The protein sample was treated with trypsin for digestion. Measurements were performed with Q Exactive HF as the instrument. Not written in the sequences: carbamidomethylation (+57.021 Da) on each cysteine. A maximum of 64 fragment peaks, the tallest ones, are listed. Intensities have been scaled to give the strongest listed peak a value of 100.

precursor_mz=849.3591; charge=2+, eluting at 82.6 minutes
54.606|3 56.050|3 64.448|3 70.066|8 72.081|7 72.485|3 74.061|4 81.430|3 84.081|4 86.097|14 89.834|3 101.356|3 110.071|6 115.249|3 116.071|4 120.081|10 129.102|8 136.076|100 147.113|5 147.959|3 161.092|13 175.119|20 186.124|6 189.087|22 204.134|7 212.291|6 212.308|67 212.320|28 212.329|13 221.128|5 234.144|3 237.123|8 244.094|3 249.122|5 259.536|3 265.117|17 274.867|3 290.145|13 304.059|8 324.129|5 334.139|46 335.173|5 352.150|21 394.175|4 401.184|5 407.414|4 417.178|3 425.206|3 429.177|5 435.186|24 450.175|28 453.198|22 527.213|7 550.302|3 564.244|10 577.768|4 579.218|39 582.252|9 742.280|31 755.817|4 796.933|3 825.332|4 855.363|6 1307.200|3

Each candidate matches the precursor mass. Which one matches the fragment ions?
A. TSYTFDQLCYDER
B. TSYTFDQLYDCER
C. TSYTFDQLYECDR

TSYTFDQLYECDR (C).

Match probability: 99%
Labelled peaks:
136.076 → Imm-Y
334.139 → b3-H2O
579.218 → y4
742.280 → y5
450.175 → y3
435.186 → b4-H2O
189.087 → b2
453.198 → b4
352.150 → b3
175.119 → y1
265.117 → internal-YT
86.097 → Imm-L/I
161.092 → a2
290.145 → y2
120.081 → Imm-F
582.252 → b5-H2O
237.123 → internal-YT-CO
527.213 → internal-YTFD
855.363 → y6
249.122 → internal-TF
221.128 → internal-TF-CO
74.061 → a1
825.332 → b7-H2O
244.094 → internal-DQ